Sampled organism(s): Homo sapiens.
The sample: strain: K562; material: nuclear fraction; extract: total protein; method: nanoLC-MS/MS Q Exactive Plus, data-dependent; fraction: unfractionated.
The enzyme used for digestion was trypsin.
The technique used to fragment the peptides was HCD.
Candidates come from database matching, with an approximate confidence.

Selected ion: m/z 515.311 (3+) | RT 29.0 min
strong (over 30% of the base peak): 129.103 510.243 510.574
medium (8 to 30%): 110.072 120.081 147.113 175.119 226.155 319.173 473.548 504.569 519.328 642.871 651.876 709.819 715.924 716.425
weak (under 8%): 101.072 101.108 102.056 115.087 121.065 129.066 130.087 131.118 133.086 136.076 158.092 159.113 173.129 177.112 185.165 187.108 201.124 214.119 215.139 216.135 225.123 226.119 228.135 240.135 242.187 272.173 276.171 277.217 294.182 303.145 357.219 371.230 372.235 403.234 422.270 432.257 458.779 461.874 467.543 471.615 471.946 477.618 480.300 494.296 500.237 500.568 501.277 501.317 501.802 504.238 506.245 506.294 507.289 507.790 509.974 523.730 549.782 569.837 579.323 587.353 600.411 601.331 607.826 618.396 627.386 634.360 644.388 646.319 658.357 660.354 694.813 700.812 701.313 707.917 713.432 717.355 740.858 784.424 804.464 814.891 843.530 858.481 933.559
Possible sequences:
  IKELQKGEVPKFK	99%
PTMs: none
Monoisotopic mass: 1542.9134 Da
Intensity explained: 40%
Backbone bonds with an ion: 8 of 12
From protein: Targeting protein for Xklp2 (TPX2, Q9ULW0)
Position in protein: 555-567
Precursor neutral mass: 1542.911 Da
Order not shown by the fragments: L4-K6, G7-E8, P10-K11
Annotated peaks: 101.07 (imm(Q)), 101.11 (imm(K)), 102.06 (imm(E)), 120.08 (imm(F)), 129.10 (y1-18), 130.09 (y1-17), 147.11 (y1), 177.11 (b3-18^2), 242.19 (b2), 276.17 (y2-18), 294.18 (y2), 371.23 (b3), 477.62 (y12^3), 501.32 (y4-18), 519.33 (y4), 587.35 (y10^2), 618.40 (y5), 642.87 (y11-18^2), 651.88 (y11^2), 715.92 (y12^2), 716.43 (y12^2+i), 804.46 (y7)